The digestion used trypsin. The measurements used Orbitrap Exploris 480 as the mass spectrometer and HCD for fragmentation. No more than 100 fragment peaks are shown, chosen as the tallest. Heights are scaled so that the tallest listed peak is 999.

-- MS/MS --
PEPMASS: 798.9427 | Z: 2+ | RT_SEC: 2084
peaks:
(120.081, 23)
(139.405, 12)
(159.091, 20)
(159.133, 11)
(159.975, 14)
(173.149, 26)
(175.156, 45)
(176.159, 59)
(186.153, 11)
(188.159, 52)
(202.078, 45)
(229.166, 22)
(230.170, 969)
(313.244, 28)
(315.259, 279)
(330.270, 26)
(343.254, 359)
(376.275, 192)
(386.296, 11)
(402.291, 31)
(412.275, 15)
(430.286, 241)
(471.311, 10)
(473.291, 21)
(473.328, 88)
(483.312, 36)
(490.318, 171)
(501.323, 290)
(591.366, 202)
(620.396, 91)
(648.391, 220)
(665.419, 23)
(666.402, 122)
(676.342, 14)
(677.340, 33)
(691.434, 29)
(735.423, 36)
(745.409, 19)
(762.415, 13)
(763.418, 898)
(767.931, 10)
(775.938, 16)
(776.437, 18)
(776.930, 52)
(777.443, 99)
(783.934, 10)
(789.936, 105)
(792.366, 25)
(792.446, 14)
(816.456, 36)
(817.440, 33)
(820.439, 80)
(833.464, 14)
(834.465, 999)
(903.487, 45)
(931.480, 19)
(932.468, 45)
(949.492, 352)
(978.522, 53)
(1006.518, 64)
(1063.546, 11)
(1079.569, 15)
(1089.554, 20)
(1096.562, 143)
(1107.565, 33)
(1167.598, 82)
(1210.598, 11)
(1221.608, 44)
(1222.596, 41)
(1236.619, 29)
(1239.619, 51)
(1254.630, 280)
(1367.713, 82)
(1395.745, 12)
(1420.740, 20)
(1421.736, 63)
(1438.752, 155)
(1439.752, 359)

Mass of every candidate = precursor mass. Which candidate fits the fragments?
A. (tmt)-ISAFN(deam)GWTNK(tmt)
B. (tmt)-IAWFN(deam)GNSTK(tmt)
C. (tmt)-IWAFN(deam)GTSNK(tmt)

A: (tmt)-ISAFN(deam)GWTNK(tmt).

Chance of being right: 99%
Explained peaks: imm(F) at 120.081; imm(W) at 159.091; intact tag at 230.170; a1 at 315.259; b1 at 343.254; y1 at 376.275; a2 at 402.291; b2-18 at 412.275; b2 at 430.286; y2-17 at 473.291; a3 at 473.328; b3-18 at 483.312; y2 at 490.318; b3 at 501.323; y3 at 591.366; a4 at 620.396; b4 at 648.391; a5 at 735.423; b5-18 at 745.409; b5 at 763.418; y4 at 777.443; precursor-18^2 at 789.936; a6 at 792.446; y5-18 at 816.456; y5-17 at 817.440; b6 at 820.439; y5 at 834.465; y6-18 at 931.480; y6-17 at 932.468; y6 at 949.492; a7 at 978.522; b7 at 1006.518; a8 at 1079.569; b8-18 at 1089.554; y7 at 1096.562; b8 at 1107.565; y8 at 1167.598; b9 at 1221.608; y9-18 at 1236.619; y9 at 1254.630